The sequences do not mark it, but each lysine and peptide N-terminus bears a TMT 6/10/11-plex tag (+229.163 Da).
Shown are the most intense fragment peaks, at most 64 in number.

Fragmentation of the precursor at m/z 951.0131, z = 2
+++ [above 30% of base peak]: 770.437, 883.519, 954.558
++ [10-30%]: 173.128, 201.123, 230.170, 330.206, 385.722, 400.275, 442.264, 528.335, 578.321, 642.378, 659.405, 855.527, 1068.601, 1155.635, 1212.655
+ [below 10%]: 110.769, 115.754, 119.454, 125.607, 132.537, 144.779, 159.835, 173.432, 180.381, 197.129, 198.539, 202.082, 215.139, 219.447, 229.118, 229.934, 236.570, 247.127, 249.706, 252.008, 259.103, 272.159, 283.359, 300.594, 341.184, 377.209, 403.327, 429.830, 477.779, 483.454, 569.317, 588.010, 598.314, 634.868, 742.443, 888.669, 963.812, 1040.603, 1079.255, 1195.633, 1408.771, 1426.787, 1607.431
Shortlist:
* GLQNQIANSGLTVELD | firm, 99%
Monoisotopic mass: 1900.0105 Da
Mass error: +0.6 ppm
Matched intensity: 67%
Backbone bonds with an ion: 11 of 15
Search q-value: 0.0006
Observed mass: 1900.012 Da
Residues whose order the peaks leave open: G1-L2, L11-T12, V13-E14, L15-D16
Peaks accounted for: b5 = 770.437, b6 = 883.519, b7 = 954.558, b10 = 1212.655, b8 = 1068.601, b4 = 642.378, b3 = 528.335, tag ion = 230.170, b9 = 1155.635, b2 = 400.275, int TV-CO = 173.128, int TV = 201.123, a6 = 855.527, int LT = 215.139, a5 = 742.443, y2-H2O = 229.118, b10-NH3 = 1195.633, int NSG = 259.103, b12-H2O = 1408.771, b12 = 1426.787, int NS = 202.082, int GLT = 272.159, a8 = 1040.603, int LT-H2O = 197.129, y2 = 247.127

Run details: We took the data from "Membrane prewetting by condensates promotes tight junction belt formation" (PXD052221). Sample organism: Canis lupus familiaris. Sample details: strain: MDCK-II. The digest was prepared with trypsin. Analysis was carried out on Orbitrap Fusion Lumos.